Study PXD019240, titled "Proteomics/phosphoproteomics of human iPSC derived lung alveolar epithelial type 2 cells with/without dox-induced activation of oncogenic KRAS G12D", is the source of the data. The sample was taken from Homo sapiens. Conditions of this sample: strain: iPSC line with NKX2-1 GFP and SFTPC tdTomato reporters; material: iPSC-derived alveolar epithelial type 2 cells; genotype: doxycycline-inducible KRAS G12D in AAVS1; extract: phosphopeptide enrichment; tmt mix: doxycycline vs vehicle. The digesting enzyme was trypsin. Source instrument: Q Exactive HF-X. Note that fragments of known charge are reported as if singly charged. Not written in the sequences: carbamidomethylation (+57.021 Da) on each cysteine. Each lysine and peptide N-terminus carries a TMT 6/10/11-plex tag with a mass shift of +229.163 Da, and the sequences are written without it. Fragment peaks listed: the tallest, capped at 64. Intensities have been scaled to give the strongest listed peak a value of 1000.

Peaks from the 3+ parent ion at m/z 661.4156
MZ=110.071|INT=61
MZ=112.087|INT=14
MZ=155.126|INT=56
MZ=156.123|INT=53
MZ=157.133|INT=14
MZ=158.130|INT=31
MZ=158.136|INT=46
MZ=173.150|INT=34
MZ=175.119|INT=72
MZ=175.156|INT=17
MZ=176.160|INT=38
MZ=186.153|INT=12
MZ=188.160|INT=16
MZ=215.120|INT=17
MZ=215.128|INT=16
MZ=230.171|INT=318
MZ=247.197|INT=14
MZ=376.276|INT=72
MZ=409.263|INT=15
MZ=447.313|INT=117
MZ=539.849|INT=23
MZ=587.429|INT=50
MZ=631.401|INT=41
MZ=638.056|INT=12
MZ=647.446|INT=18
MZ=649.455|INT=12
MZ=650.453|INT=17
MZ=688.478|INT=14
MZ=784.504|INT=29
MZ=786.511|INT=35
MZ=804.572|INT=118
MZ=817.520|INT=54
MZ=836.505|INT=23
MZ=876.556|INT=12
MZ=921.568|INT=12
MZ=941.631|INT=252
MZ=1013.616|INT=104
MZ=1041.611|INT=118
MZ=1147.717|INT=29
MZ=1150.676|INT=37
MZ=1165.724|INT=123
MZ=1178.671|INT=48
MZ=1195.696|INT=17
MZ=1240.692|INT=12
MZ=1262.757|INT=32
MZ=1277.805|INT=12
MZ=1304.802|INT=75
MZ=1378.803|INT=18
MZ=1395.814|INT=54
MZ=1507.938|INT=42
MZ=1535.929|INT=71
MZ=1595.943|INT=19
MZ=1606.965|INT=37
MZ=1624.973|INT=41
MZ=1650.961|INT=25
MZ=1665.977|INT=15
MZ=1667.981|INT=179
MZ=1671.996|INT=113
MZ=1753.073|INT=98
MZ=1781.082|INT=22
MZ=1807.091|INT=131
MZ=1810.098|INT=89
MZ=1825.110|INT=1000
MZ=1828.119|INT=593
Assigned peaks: 230.171 = cleaved tag | 941.631 = y4 | 1165.724 = y6 | 1041.611 = b5 | 804.572 = y3 | 447.313 = y2 | 1013.616 = a5 | 376.276 = y1 | 1535.929 = b7 | 110.071 = Imm-H | 817.520 = b3 | 1395.814 = y8 | 587.429 = b1 | 1178.671 = b6 | 1507.938 = a7 | 1150.676 = a6 | 1606.965 = b8 | 1147.717 = y6-H2O | 539.849 = y5++ | 409.263 = b3++ | 688.478 = b2
Plausible peptides:
1. KTESHHKAK (secure)
Formula: C77[13C]16H156N20[15N]4O22
Monoisotopic mass: 1981.2244 Da
Explained intensity: 36%
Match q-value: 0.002